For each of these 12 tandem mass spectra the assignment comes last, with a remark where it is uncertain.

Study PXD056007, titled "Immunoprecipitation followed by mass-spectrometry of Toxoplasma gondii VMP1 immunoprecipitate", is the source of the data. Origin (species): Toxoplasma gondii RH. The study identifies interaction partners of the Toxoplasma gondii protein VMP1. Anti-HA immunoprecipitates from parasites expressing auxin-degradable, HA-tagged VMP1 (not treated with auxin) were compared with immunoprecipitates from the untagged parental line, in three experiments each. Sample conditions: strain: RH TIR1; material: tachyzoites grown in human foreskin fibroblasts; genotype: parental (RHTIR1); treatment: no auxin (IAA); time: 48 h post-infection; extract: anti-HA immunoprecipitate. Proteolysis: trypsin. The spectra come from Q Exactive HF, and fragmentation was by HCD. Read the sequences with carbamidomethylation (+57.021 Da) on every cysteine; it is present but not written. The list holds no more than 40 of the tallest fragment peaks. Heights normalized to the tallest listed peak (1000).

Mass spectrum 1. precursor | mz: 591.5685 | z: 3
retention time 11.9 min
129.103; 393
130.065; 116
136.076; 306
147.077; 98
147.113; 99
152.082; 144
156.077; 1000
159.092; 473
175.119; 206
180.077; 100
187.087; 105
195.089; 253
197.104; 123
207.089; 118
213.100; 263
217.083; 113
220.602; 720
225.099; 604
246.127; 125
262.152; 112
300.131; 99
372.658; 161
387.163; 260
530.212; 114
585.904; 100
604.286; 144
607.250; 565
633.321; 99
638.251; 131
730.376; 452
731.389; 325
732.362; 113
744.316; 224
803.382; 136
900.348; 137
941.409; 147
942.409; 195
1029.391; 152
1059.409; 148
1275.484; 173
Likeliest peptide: HSSWSEGEEHGYSSGH - firm
Measured neutral mass: 1771.684 Da | Order taken from the database: H1-S2, S3-W4, S5-E6, G7-E8, G11-Y12
Marked peaks: 156.077 [y1] | 213.100 [y2] | 300.131 [y3] | 387.163 [y4] | 607.250 [y6] | 744.316 [y7] | 372.658 [y7++] | 1059.409 [y10] | 530.212 [y10++] | 1275.484 [y12] | 638.251 [y12++] | 225.099 [b2] | 900.348 [b8] | 1029.391 [b9] | 195.089 [y2-H2O] | 207.089 [b2-H2O] | 197.104 [a2] | 217.083 [internal SE] | 136.076 [Y immonium] | 159.092 [W immonium]

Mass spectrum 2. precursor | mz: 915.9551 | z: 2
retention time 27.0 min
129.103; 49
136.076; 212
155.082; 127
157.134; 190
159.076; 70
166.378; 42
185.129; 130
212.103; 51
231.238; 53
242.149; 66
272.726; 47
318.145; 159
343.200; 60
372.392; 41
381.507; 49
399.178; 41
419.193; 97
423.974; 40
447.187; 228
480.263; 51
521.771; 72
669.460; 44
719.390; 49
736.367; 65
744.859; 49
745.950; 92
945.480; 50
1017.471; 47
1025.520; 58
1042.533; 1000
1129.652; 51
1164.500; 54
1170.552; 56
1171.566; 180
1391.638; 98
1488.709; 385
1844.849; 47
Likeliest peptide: AIGTPGYEPPERPFQAT - firm
Measured neutral mass: 1829.896 Da | Order taken from the database: A1-I2, G6-Y7, P10-E11, R12-T17
Marked peaks: 719.390 [y6] | 945.480 [y8] | 1042.533 [y9] | 521.771 [y9++] | 1171.566 [y10] | 1391.638 [y12] | 1488.709 [y13] | 744.859 [y13++] | 185.129 [b2] | 242.149 [b3] | 343.200 [b4] | 1025.520 [y9-NH3] | 157.134 [a2] | 155.082 [internal PG] | 159.076 [internal GT] | 318.145 [internal PGY] | 419.193 [internal TPGY] | 447.187 [internal PGYE] | 136.076 [Y immonium]

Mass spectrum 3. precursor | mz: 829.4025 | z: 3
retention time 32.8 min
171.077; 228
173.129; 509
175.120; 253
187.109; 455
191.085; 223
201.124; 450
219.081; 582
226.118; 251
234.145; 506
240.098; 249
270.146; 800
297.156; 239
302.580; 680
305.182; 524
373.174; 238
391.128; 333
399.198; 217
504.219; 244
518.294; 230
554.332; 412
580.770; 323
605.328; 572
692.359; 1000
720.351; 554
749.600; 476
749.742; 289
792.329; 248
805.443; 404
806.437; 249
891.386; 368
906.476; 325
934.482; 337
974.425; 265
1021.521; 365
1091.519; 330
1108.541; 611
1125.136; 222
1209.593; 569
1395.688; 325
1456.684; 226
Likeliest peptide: MSGDLSSNVTVSVTSST[Formyl]ISSNVASK - fair; else MSGDLSSNVTVSVTSS[Formyl]TISSNVASK - speculative
Localization is not certain.
Measured neutral mass: 2485.186 Da
Marked peaks (top candidate): 234.145 [y2] | 305.182 [y3] | 518.294 [y5] | 605.328 [y6] | 692.359 [y7] | 805.443 [y8] | 934.482 [y9] | 1021.521 [y10] | 1108.541 [y11] | 1209.593 [y12] | 1395.688 [y14] | 219.081 [b2] | 391.128 [b4] | 504.219 [b5] | 792.329 [b8] | 891.386 [b9] | 1091.519 [b11] | 974.425 [b10-H2O] | 191.085 [a2] | 173.129 [internal LS-CO] | 187.109 [internal VS] | 201.124 [internal LS] | 373.174 [internal SGDL]

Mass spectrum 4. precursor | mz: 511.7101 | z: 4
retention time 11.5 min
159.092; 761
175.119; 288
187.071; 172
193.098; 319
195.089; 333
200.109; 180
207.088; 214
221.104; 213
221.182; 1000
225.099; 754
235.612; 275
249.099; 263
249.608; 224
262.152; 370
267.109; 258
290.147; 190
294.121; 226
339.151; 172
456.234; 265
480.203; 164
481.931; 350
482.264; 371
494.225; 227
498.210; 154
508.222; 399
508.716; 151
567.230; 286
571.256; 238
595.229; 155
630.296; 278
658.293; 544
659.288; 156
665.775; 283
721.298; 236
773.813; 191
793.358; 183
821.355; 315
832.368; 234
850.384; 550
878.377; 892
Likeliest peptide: HSSWSEGEEHGYSS[Formyl]GHSR - fair; else HSSWSEGEEHGYS[Formyl]SGHSR - speculative
Localization is not certain.
Measured neutral mass: 2042.811 Da
Marked peaks (top candidate): 175.119 [y1] | 262.152 [y2] | 200.109 [y3++] | 456.234 [y4] | 571.256 [y5] | 658.293 [y6] | 821.355 [y7] | 878.377 [y8] | 508.222 [y9++] | 339.151 [y9+++] | 665.775 [y12++] | 773.813 [y14++] | 225.099 [b2] | 498.210 [b4] | 249.608 [b4++] | 721.298 [y13-H2O++] | 207.088 [b2-H2O] | 294.121 [b3-H2O] | 480.203 [b4-H2O] | 567.230 [b5-H2O] | 187.071 [internal EG] | 195.089 [internal HG] | 249.099 [internal EH-H2O] | 267.109 [internal EH] | 159.092 [W immonium]

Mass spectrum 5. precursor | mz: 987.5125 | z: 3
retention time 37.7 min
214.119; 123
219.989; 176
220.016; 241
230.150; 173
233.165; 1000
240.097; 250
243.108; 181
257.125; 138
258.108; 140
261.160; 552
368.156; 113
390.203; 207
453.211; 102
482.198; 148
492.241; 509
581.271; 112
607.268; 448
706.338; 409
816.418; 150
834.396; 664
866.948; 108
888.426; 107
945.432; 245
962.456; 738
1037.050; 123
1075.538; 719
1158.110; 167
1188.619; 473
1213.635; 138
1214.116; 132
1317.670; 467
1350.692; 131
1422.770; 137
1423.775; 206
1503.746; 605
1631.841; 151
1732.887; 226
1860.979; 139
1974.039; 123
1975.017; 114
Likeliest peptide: FLEQQNQVLQTKWELLQQVDTS[Formyl]TR - speculative; else FLEQQNQVLQTKWELLQQVDT[Formyl]STR - speculative; else FLEQQNQVLQTKWELLQQVDTST[Formyl]R - speculative
Localization is not certain.
Measured neutral mass: 2959.516 Da
Marked peaks (top candidate): 492.241 [y4] | 607.268 [y5] | 706.338 [y6] | 834.396 [y7] | 962.456 [y8] | 1075.538 [y9] | 1188.619 [y10] | 1317.670 [y11] | 1503.746 [y12] | 1631.841 [y13] | 816.418 [y13++] | 1732.887 [y14] | 866.948 [y14++] | 1974.039 [y16] | 1037.050 [y17++] | 1158.110 [y19++] | 1350.692 [y22++] | 261.160 [b2] | 390.203 [b3] | 888.426 [b7] | 945.432 [y8-NH3] | 233.165 [a2] | 230.150 [internal TK] | 240.097 [internal EQ-H2O] | 243.108 [internal QN] | 257.125 [internal QQ] | 258.108 [internal EQ]

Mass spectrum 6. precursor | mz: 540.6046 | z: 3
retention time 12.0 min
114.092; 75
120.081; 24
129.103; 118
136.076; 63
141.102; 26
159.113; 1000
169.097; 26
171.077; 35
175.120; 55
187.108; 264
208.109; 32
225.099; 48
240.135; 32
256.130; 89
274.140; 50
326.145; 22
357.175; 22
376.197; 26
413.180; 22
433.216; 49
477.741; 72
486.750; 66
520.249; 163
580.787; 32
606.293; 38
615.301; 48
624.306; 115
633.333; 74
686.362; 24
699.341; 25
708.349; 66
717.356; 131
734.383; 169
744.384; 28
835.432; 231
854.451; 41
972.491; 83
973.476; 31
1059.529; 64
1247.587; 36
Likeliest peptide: SVSVSTSHTTISGGGSR - firm
Measured neutral mass: 1618.792 Da | Order taken from the database: S1-V2, G14-S16
Marked peaks: 175.120 [y1] | 376.197 [y4] | 433.216 [y5] | 520.249 [y6] | 633.333 [y7] | 734.383 [y8] | 835.432 [y9] | 972.491 [y10] | 486.750 [y10++] | 1059.529 [y11] | 580.787 [y12++] | 1247.587 [y13] | 624.306 [y13++] | 717.356 [y15++] | 187.108 [b2] | 274.140 [b3] | 208.109 [y5-H2O++] | 477.741 [y10-H2O++] | 615.301 [y13-H2O++] | 708.349 [y15-H2O++] | 169.097 [b2-H2O] | 256.130 [b3-H2O] | 159.113 [a2] | 225.099 [internal SH] | 326.145 [internal TSH] | 413.180 [internal STSH]

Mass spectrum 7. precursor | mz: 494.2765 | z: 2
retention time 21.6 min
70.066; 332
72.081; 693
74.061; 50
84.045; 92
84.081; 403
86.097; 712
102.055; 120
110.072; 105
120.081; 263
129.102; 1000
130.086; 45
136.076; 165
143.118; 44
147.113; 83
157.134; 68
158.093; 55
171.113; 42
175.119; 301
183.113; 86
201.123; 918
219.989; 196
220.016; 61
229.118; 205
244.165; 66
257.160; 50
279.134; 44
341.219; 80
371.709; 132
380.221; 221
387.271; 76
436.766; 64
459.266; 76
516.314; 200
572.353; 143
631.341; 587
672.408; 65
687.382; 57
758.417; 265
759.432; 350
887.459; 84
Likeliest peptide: DLKDEIVR - good
Measured neutral mass: 986.538 Da | Order taken from the database: I6-V7
Marked peaks: 175.119 [y1] | 387.271 [y3] | 516.314 [y4] | 631.341 [y5] | 759.432 [y6] | 380.221 [y6++] | 436.766 [y7++] | 229.118 [b2] | 158.093 [y1-NH3] | 257.160 [y2-NH3] | 371.709 [y6-NH3++] | 201.123 [a2] | 72.081 [V immonium] | 84.045 [E-H2O immonium] | 84.081 [K-NH3 immonium] | 86.097 [L/I immonium] | 102.055 [E immonium]

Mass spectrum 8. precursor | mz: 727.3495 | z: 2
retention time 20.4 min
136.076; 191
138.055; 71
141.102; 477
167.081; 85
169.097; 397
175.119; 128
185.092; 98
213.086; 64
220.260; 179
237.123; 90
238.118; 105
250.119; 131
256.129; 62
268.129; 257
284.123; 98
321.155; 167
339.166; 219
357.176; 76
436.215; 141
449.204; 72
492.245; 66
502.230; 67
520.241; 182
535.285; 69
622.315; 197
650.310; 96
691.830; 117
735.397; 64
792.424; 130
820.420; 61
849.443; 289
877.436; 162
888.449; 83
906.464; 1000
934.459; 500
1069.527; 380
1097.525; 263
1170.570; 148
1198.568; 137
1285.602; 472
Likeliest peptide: unknown
Measured neutral mass: 1452.684 Da

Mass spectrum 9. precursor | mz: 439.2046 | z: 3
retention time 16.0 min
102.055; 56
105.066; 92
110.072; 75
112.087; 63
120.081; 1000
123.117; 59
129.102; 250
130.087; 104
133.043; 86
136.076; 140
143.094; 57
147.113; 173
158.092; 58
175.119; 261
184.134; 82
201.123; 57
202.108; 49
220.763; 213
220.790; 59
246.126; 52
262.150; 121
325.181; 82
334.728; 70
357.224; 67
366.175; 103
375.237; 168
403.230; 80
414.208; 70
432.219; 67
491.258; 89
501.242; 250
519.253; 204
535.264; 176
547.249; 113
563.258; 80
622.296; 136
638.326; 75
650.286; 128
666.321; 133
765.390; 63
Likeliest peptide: RSTSSFS[Formyl]CLSR - good
Measured neutral mass: 1314.592 Da | Order taken from the database: R1-S4
Marked peaks: 175.119 [y1] | 262.150 [y2] | 375.237 [y3] | 535.264 [y4] | 650.286 [y5] | 432.219 [b4] | 519.253 [b5] | 666.321 [b6] | 158.092 [y1-NH3] | 357.224 [y3-H2O] | 414.208 [b4-H2O] | 501.242 [b5-H2O] | 491.258 [a5] | 638.326 [a6] | 201.123 [internal LS] | 112.087 [R-NH3 immonium] | 120.081 [F immonium] | 133.043 [C(cam) immonium]

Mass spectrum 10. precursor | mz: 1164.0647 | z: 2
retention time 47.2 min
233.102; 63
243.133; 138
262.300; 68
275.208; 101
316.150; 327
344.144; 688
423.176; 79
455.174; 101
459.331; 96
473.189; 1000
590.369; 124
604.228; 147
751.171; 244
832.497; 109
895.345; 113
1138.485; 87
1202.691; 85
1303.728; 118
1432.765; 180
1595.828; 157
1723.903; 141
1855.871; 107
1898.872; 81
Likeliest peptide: [Formyl]-SDLEMQYETLQEELMALKK - good
Measured neutral mass: 2326.115 Da | Order taken from the database: S1-L3, L10-E12, E13-L14, A16-L17
Marked peaks: 275.208 [y2] | 459.331 [y4] | 590.369 [y5] | 832.497 [y7] | 1202.691 [y10] | 1303.728 [y11] | 1432.765 [y12] | 1595.828 [y13] | 1723.903 [y14] | 344.144 [b3] | 473.189 [b4] | 604.228 [b5] | 895.345 [b7] | 455.174 [b4-H2O] | 316.150 [a3] | 243.133 [internal LE]

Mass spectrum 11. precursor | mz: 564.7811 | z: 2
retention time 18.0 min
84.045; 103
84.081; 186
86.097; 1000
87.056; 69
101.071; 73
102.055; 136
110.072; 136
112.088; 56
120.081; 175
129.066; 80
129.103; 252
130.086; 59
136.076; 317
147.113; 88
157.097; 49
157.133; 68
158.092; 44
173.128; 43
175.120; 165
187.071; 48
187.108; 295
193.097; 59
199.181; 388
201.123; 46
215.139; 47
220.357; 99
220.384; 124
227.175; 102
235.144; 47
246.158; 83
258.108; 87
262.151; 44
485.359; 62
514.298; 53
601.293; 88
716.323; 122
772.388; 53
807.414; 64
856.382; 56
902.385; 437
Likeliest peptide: LLGES[Formyl]PEEAR - good
Measured neutral mass: 1127.548 Da | Order taken from the database: G3-E4, P6-E8
Marked peaks: 175.120 [y1] | 246.158 [y2] | 601.293 [y5] | 716.323 [y6] | 902.385 [y8] | 227.175 [b2] | 158.092 [y1-NH3] | 199.181 [a2] | 187.071 [internal GE] | 84.045 [E-H2O immonium] | 86.097 [L/I immonium] | 102.055 [E immonium] | 112.088 [R-NH3 immonium]

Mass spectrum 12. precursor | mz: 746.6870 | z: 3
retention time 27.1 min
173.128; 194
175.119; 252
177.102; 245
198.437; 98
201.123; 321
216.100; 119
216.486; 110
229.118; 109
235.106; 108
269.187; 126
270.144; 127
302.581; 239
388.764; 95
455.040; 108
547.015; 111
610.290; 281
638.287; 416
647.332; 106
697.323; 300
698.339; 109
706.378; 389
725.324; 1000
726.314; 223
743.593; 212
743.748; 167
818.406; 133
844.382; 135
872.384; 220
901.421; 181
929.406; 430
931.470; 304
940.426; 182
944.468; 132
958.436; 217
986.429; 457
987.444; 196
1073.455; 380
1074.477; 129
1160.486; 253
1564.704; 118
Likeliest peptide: ISSSKGSLGGGFSSGGFSGGSFS[Formyl]R - speculative; else ISSSKGSLGGGFSSGGFSGGS[Formyl]FSR - speculative; else ISSSKGSLGGGFSSGGFS[Formyl]GGSFSR - speculative
Localization is not certain.
Measured neutral mass: 2237.039 Da
Marked peaks (top candidate): 175.119 [y1] | 638.287 [y6] | 725.324 [y7] | 872.384 [y8] | 929.406 [y9] | 986.429 [y10] | 1073.455 [y11] | 1160.486 [y12] | 201.123 [b2] | 647.332 [b7] | 931.470 [b11] | 901.421 [b21++] | 270.144 [b3-H2O] | 173.128 [a2] | 235.106 [internal FS]